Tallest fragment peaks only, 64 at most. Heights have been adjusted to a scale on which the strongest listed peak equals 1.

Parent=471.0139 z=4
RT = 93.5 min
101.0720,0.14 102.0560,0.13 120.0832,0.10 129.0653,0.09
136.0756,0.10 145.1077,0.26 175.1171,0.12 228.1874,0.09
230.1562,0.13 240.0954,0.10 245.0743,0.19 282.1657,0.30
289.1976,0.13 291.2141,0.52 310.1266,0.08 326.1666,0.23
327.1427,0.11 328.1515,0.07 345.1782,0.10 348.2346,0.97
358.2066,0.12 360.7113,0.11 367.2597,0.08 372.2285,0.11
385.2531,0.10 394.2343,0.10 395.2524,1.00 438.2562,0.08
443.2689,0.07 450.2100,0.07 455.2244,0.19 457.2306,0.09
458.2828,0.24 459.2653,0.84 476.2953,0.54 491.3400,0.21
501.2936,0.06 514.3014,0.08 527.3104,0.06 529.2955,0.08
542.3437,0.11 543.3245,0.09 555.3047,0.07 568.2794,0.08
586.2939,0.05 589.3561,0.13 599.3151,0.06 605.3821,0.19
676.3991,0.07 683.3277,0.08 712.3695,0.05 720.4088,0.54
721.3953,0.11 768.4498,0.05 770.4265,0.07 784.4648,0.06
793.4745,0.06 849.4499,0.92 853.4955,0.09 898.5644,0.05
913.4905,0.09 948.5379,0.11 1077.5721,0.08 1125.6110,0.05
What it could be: {"[iTRAQ4plex]-HLPLDEVEQSIQGK[iTRAQ4plex]": 0.99}
Mods: an iTRAQ 4-plex tag on the N-terminus and an iTRAQ 4-plex tag on K14 | Chemical formula: C77[13C]6H137N21[15N]2O26 | Precursor mass error: +0.9 ppm | Bond coverage: 11 of 13 | Residues whose order the peaks leave open: P3-L4, S10-I11
Assignments: 291.2141 y1; 348.2346 y2; 476.2953 y3; 676.3991 y5; 282.1657 b1; 395.2524 b2; 605.3821 b4; 720.4088 b5; 360.7113 b5^2; 849.4499 b6; 948.5379 b7; 1077.5721 b8; 458.2828 y3-H2O; 459.2653 y3-NH3; 367.2597 a2; 245.0743 int(DE); 457.2306 int(LDEV); 101.0720 Imm-Q; 102.0560 Imm-E; 145.1077 tag ion

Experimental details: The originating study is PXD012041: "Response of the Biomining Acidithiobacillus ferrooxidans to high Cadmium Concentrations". The sample comes from Acidithiobacillus ferrooxidans ATCC 53993. Sample details: strain: ATCC 53993; material: cells; itraq mix: control (114), adapted to 100 mM CdSO4 (115), 60 min shock in 75 mM CdSO4 (116). Proteins were proteolysed with trypsin. For these measurements the instrument was TripleTOF 5600.